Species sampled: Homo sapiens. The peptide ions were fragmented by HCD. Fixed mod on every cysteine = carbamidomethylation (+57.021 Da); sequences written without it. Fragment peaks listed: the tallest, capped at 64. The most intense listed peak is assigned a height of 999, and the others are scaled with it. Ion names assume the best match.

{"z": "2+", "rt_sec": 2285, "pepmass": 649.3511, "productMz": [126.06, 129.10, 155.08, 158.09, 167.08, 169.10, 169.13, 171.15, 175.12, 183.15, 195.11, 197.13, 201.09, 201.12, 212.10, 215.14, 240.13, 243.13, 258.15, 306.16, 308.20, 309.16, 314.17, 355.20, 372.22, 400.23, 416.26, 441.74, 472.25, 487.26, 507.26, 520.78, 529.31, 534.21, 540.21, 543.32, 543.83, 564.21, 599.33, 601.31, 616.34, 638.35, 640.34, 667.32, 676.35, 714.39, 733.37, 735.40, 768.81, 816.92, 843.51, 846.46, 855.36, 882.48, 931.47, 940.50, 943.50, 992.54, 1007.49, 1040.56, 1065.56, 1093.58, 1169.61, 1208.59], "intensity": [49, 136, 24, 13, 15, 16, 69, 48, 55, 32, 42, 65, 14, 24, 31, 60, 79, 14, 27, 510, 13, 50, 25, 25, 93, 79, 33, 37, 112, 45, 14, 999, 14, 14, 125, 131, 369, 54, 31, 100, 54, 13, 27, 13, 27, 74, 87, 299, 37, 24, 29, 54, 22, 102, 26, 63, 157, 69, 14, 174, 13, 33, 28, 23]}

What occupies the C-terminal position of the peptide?
It is arginine (R).

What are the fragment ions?
y1 at 175.12, y2 at 306.16, y6 at 676.35, y7 at 733.37, y8 at 846.46, y9 at 943.50, y9^2 at 472.25, y10 at 1040.56, y10^2 at 520.78, b2 at 258.15, b3 at 355.20, b10 at 992.54, y1-NH3 at 158.09, b2-H2O at 240.13, precursor-H2O^2 at 640.34, PP internal at 195.11, PPL internal at 308.20, VVD internal at 314.17

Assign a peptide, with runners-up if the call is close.
1. KEPPLGGVVDMR - 99%

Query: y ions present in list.
y1, y2, y6, y7, y8, y9 and y10.